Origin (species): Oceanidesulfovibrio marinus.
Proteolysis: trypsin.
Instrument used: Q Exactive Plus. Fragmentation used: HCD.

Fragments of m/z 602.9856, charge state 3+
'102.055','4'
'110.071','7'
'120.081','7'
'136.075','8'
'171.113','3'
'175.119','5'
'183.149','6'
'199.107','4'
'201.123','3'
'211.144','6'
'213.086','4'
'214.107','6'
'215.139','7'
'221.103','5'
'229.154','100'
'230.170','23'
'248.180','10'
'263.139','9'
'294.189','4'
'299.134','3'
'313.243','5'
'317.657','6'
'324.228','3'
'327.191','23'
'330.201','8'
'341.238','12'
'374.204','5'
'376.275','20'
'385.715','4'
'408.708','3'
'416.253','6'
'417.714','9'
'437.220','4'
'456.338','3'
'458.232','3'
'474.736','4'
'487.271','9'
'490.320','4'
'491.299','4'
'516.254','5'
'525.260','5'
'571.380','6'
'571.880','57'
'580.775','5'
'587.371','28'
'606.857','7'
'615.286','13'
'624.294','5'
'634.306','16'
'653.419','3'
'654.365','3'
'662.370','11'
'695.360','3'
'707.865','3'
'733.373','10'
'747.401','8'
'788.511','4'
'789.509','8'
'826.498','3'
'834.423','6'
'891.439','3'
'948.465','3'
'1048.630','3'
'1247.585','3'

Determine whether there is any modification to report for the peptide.
Yes; a TMT 6/10/11-plex tag on the N-terminus and oxidation on M4.

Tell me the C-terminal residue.
Leucine or isoleucine, written L/I.

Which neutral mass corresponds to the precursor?
(m/z − 1.00728) × 3 = 1805.935 Da.

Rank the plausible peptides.
1. (+229.16)-ADAM(+15.99)VTGGTESVITPL [99%]

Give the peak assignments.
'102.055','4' [imm(E)]
'110.071','7' [?]
'120.081','7' [?]
'136.075','8' [?]
'171.113','3' [?]
'175.119','5' [?]
'183.149','6' [?]
'199.107','4' [?]
'201.123','3' [?]
'211.144','6' [y2-H2O]
'213.086','4' [?]
'214.107','6' [?]
'215.139','7' [?]
'221.103','5' [?]
'229.154','100' [y2]
'230.170','23' [cleaved tag]
'248.180','10' [?]
'263.139','9' [?]
'294.189','4' [?]
'299.134','3' [?]
'313.243','5' [?]
'317.657','6' [?]
'324.228','3' [?]
'327.191','23' [?]
'330.201','8' [y3]
'341.238','12' [?]
'374.204','5' [?]
'376.275','20' [?]
'385.715','4' [?]
'408.708','3' [?]
'416.253','6' [?]
'417.714','9' [?]
'437.220','4' [?]
'456.338','3' [?]
'458.232','3' [?]
'474.736','4' [?]
'487.271','9' [b3]
'490.320','4' [?]
'491.299','4' [?]
'516.254','5' [?]
'525.260','5' [?]
'571.380','6' [?]
'571.880','57' [?]
'580.775','5' [?]
'587.371','28' [?]
'606.857','7' [?]
'615.286','13' [?]
'624.294','5' [?]
'634.306','16' [b4]
'653.419','3' [?]
'654.365','3' [?]
'662.370','11' [?]
'695.360','3' [?]
'707.865','3' [?]
'733.373','10' [b5]
'747.401','8' [?]
'788.511','4' [?]
'789.509','8' [?]
'826.498','3' [?]
'834.423','6' [b6]
'891.439','3' [b7]
'948.465','3' [b8]
'1048.630','3' [?]
'1247.585','3' [b11-H2O]

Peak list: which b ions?
b3, b4, b5, b6, b7 and b8.

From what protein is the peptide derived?
3-oxoacyl-[acyl-carrier-protein] synthase 2 (fabF, A0ABX6NFX6), residues 182 to 197.

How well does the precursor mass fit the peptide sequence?
Computed m/z 602.9834, giving +3.6 ppm error.